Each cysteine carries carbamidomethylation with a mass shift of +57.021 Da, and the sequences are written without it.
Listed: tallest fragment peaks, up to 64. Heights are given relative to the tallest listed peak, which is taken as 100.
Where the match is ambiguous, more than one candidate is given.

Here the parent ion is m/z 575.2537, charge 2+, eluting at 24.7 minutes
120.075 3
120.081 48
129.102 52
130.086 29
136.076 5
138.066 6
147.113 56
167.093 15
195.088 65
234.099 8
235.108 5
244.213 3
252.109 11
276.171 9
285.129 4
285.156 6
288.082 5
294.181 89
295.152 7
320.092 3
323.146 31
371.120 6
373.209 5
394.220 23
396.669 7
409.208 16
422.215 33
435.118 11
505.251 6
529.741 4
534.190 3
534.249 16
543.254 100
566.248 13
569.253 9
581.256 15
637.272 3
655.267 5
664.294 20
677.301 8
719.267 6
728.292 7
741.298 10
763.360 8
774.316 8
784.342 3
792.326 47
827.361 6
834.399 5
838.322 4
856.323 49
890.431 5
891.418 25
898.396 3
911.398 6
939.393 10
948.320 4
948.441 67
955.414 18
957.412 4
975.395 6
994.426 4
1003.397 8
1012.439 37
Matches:
  HGGAVM(ox)GDDFK | 99%
Monoisotopic mass: 1148.4921 Da; Error: +0.7 ppm; Intensity explained: 90%; Backbone bonds with an ion: 9 of 10; Taxon: Entamoeba histolytica
What each peak is: precursor-CH4SO++ = 543.254, y2 = 294.181, y10-CH4SO = 948.441, b2 = 195.088, y1 = 147.113, y1-H2O = 129.102, b9 = 856.323, imm. F = 120.081, b9-CH4SO = 792.326, y10 = 1012.439, b5 = 422.215, b4 = 323.146, y1-NH3 = 130.086, y9-CH4SO = 891.418, a5 = 394.220, y6-CH4SO = 664.294, y9 = 955.414, y3 = 409.208, a2 = 167.093, y5 = 581.256, precursor-H2O++ = 566.248, b3 = 252.109, int. M(ox)GDD = 435.118, b10-CH4SO = 939.393, b8 = 741.298, y2-H2O = 276.171, b6 = 569.253, b3-H2O = 234.099, b8-CH4SO = 677.301, y7-CH4SO = 763.360, b10 = 1003.397, y6 = 728.292, a4 = 295.152, b6-CH4SO = 505.251, a10 = 975.395, y7 = 827.361, int. GGAV = 285.156, y8-CH4SO = 834.399, int. GDD = 288.082, b6++ = 285.129, b9-H2O = 838.322, y10-H2O = 994.426, int. M(ox)GD = 320.092, y8 = 898.396

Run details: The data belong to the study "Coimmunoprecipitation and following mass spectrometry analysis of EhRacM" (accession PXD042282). Organism: Entamoeba histolytica HM-1:IMSS. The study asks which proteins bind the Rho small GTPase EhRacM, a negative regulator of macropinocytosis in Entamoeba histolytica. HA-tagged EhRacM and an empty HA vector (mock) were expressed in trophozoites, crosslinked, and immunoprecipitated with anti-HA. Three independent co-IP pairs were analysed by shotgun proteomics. Sample conditions: strain: HM-1:IMSS; material: trophozoites; genotype: empty vector (pEhEx-HA mock); treatment: DSP crosslinking; medium: BIS medium; extract: anti-HA co-immunoprecipitation eluate. Enzymatic digestion was performed using trypsin. Spectra were acquired on Orbitrap Fusion Lumos.